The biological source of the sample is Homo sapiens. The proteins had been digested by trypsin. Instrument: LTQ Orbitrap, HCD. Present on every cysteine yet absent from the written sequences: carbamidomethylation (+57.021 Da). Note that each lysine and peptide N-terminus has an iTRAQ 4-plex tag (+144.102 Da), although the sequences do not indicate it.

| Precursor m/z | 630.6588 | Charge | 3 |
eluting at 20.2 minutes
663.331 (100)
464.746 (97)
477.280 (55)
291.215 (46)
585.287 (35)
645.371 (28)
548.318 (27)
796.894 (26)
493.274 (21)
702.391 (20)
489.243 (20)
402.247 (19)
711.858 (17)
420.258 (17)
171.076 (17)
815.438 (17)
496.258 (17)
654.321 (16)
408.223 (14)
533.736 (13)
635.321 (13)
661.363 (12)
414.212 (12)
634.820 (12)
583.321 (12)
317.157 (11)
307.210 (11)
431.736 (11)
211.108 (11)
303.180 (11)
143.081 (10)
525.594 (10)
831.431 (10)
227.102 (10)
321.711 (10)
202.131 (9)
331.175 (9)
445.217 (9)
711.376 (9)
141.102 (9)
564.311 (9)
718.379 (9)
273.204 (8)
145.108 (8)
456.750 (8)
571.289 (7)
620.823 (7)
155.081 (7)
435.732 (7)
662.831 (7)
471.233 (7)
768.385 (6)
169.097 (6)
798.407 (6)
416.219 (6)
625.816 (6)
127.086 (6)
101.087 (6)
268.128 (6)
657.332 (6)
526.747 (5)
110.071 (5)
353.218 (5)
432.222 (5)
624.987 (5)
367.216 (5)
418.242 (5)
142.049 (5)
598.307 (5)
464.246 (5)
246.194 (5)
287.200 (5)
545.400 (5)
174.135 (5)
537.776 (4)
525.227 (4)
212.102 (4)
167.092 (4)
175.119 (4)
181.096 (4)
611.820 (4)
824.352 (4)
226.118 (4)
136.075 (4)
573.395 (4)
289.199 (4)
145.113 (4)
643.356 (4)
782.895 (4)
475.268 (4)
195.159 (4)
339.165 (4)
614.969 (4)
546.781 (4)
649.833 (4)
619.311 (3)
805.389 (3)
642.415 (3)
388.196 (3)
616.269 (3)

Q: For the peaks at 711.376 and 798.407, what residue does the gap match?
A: The spacing of 87.031 matches serine (S), whose residue mass is 87.032.

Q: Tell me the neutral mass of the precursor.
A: Take the m/z, subtract 1.00728, multiply what remains by 3, and you get 1888.955 Da.

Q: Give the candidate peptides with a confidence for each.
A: KGVCEETSGAYEK [almost certain]

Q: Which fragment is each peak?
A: 291.215 y1, 402.247 y2-H2O, 420.258 y2, 496.258 b6^2, 654.321 b10^2, 583.321 y3, 431.736 b5^2, 711.376 y5, 273.204 y1-H2O, 145.108 whole tag, 798.407 y6, 624.987 precursor-NH3^3, 367.216 b4^2, 287.200 b3^2, 545.400 a3, 537.776 b7-H2O^2, 136.075 imm. Y, 573.395 b3, 546.781 b7^2

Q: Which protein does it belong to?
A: Protein AMBP (AMBP, P02760), residues 88 to 100.

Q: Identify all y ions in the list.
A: y1, y2, y3, y5 and y6.

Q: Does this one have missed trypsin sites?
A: Yes, 1; the enzyme did not cut after K1.